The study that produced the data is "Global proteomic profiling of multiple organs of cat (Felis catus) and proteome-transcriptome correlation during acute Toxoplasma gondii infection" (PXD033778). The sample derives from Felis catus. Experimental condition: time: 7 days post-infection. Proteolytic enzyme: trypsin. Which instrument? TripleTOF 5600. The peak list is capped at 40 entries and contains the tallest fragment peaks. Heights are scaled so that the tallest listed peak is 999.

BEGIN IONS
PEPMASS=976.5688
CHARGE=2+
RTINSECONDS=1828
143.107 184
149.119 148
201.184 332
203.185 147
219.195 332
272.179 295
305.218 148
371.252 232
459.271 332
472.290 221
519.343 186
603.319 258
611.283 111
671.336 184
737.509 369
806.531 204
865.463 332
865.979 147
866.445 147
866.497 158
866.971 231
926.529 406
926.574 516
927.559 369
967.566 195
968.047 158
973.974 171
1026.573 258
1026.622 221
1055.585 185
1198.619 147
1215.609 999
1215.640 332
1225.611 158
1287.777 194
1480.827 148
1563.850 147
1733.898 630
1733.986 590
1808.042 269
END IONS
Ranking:
- (+304.21)-K(+304.21)C(+57.02)EPIIMTVPR, firm
Elemental formula: C72[13C]14H150N22[15N]2O22S2
Error: +1.1 ppm
Explained intensity: 31%
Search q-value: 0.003
Fragment ions:
| m/z | ion |
|---|---|
| 472.290 | y4 |
| 603.319 | y5 |
| 737.509 | b1 |
| 926.529 | y8 |
| 967.566 | precursor-18^2+ |
| 968.047 | precursor-17^2+ |
| 1026.573 | b3 |
| 1055.585 | y9 |
| 1215.609 | y10 |
| 1480.827 | b7 |
| 1563.850 | b8-18 |